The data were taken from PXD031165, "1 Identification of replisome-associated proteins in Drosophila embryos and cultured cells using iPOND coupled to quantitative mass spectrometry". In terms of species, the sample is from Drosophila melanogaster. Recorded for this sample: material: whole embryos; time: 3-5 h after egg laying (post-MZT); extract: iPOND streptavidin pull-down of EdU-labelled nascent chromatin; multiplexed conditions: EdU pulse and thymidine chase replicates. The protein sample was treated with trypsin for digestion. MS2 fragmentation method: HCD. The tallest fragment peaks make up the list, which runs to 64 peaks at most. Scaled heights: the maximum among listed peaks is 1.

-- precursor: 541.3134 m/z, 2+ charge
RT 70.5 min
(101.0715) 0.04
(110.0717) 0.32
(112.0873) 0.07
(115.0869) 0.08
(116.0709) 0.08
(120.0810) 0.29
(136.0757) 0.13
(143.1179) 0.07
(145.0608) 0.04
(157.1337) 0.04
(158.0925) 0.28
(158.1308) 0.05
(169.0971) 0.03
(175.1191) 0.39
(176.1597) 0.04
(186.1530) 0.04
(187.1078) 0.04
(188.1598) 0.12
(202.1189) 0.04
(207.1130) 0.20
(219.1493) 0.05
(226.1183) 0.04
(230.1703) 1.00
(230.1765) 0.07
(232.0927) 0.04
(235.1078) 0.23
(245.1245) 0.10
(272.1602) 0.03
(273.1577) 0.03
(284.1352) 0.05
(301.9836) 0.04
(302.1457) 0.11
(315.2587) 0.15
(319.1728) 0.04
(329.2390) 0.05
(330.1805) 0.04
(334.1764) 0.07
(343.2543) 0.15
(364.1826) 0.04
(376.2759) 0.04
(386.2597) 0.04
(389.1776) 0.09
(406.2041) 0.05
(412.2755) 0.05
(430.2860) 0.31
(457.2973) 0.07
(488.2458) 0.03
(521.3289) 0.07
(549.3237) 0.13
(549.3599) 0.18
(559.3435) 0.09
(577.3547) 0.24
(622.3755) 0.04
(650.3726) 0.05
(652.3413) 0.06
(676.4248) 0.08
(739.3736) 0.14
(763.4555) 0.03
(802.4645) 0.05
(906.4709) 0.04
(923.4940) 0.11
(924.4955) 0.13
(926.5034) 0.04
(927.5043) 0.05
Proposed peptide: (+229.16)-ISFVSGSR
Confidence: confident
Runners-up: none close
Mods: a TMT 6/10/11-plex tag on the N-terminus | Molecular formula: C45[13C]4H81N12[15N]O14 | Matched intensity: 67% | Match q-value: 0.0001 | Observed mass: 1080.612 Da | Order not shown by the fragments: G6-S7
Fragment matches:
ion	m/z
y1 +R	175.1191
y3 +GS	319.1728
y4 +S	406.2041
y6 +FV	652.3413
y7 +S	739.3736
b1 +(+229.16)-I	343.2543
b2 +S	430.2860
b3 +F	577.3547
b4 +V	676.4248
b5 +S	763.4555
y1-NH3	158.0925
y2-NH3	245.1245
y3-NH3	302.1457
y4-NH3	389.1776
y5-NH3	488.2458
b2-H2O	412.2755
b3-H2O	559.3435
b6-H2O	802.4645
a1	315.2587
a3	549.3599
internal SG	145.0608
internal VS-H2O	169.0971
internal VS	187.1078
internal SF-CO	207.1130
internal SGS	232.0927
internal SF	235.1078
internal SFV	334.1764
R-NH3 immonium	112.0873
F immonium	120.0810
tag ion	230.1703